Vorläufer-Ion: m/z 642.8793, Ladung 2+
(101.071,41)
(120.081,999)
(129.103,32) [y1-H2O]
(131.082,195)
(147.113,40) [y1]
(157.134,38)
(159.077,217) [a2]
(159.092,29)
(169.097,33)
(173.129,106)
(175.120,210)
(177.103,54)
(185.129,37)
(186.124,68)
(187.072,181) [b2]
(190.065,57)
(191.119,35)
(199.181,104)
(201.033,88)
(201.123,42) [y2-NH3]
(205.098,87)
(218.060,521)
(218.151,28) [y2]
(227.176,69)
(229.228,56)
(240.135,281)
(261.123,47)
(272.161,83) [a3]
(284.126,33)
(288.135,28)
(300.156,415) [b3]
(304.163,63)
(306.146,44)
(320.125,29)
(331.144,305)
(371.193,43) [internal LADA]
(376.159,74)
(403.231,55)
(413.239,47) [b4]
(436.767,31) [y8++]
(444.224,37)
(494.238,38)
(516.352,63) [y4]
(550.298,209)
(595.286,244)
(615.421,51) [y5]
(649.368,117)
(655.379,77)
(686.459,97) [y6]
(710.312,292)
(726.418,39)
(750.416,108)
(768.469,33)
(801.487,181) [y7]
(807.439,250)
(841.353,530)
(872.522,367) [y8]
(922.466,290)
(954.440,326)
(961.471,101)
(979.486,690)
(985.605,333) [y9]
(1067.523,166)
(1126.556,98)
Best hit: DAILADAVK[Carbamidomethyl]LAK (75%)
Neutral mass: 1283.744 Da

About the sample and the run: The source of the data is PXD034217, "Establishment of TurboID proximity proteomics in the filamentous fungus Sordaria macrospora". The sample is from Sordaria macrospora. The sample: material: mycelium; medium: Sordaria Westergaard's medium with 50 nM biotin and 40 mg/L arginine; time: 4 days growth; treatment: biotin boost 10 µM, 30 min; extract: biotin affinity purification (Strep-Tactin). The proteins were cleaved with trypsin. Run on Q Exactive HF. These are deconvoluted peaks, so an ion of higher charge, the precursor included, can appear at its 1+ m/z.